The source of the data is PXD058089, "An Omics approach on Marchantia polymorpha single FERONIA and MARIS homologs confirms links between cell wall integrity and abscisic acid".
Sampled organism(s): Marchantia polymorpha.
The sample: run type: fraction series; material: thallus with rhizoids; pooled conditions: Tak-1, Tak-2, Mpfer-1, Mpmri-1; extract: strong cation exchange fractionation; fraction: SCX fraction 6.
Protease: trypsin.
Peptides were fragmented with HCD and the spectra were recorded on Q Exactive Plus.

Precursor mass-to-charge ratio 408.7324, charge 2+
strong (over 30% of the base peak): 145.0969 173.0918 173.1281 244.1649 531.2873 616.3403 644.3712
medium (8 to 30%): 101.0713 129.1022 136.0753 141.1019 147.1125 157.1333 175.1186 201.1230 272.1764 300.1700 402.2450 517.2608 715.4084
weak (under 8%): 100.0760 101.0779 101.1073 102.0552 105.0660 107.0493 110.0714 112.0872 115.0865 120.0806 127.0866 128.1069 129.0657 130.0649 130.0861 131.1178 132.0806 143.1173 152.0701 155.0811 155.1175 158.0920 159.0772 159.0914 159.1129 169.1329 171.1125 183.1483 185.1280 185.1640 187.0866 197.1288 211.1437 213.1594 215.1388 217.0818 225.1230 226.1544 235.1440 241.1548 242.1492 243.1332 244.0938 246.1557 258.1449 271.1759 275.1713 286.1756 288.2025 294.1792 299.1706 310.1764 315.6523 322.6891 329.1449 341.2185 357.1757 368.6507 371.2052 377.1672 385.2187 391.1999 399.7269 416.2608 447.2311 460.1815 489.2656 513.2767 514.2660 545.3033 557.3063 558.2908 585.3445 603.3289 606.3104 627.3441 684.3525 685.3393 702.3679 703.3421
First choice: TAIENLR
ID confidence: 65%
Alternatives: TALENLR (35%)
Neutral mass: 815.450 Da
Matched peaks for the first candidate: y1 (175.1186), y2 (288.2025), y3 (402.2450), y4 (531.2873), y5 (644.3712), y5^2 (322.6891), y6 (715.4084), b2 (173.0918), b3 (286.1756), y1-NH3 (158.0920), y2-NH3 (271.1759), y3-NH3 (385.2187), y4-H2O (513.2767), y4-NH3 (514.2660), y5-NH3 (627.3441), b2-H2O (155.0811), a2 (145.0969), prec-H2O^2 (399.7269), int(AI-CO) (157.1333), int(AI) (185.1280), int(IE-CO) (215.1388), int(IE-H2O) (225.1230), int(IE) (243.1332), int(EN) (244.0938), int(IEN) (357.1757), Imm-E (102.0552), Imm-R-NH3 (112.0872)